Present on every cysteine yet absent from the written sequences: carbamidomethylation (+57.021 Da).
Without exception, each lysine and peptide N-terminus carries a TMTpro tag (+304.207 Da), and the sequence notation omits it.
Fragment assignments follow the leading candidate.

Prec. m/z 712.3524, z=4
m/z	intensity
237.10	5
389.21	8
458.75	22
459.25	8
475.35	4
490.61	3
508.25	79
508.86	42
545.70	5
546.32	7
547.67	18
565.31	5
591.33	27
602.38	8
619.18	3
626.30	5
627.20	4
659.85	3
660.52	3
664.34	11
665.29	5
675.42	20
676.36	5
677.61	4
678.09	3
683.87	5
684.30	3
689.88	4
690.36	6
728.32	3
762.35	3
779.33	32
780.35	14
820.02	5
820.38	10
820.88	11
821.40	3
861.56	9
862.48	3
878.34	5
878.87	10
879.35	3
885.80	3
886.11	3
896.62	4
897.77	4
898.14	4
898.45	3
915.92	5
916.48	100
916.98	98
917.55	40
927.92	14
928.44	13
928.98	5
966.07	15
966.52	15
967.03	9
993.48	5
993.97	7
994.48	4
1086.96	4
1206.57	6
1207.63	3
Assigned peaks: 389.21 -> y3, 664.34 -> y5, 779.33 -> y6, 916.48 -> y7, 458.75 -> y7^2, 508.25 -> y8^2, 820.88 -> y14^2, 547.67 -> y14^3, 878.87 -> y15^2, 927.92 -> y16^2, 993.48 -> y17^2, 475.35 -> b2, 546.32 -> b3, 675.42 -> b4, 861.56 -> b5, 1206.57 -> b8, 966.07 -> b15^2, 820.38 -> b19^3, 898.45 -> y7-H2O, 665.29 -> y5 iso1, 676.36 -> b4 iso1, 780.35 -> y6 iso1, 862.48 -> b5 iso1, 1207.63 -> b8 iso1
Ranking:
1. AVAEWMVDGRPSLDVHDCDLTR (0.99)
Intensity explained: 52%
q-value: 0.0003
Species: Streptomyces formicae
Measured neutral mass: 2845.380 Da
Order not shown by the fragments: A1-V2, G9-D14, C18-D19, L20-R22

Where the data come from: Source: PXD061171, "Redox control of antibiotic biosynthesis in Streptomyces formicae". Source organism: Streptomyces formicae. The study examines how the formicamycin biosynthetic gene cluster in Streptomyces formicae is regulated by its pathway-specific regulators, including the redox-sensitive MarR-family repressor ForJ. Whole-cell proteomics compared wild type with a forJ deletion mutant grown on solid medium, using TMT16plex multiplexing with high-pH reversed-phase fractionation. Biomass from SFM agar (5 days, cellophane) lysed in SDS, chloroform/methanol precipitation, trypsin digestion in SDC, TMT16plex labelling, pooled, high-pH reversed-phase fractionation, LC-MS/MS on Orbitrap Eclipse. The sample: material: whole-cell biomass; medium: SFM agar; time: 5 days growth. The peptides result from digestion with trypsin. The fragmentation method was CID, and the measurements were made on Orbitrap Eclipse. Fragments were measured at unit resolution, so match them within 0.5 m/z.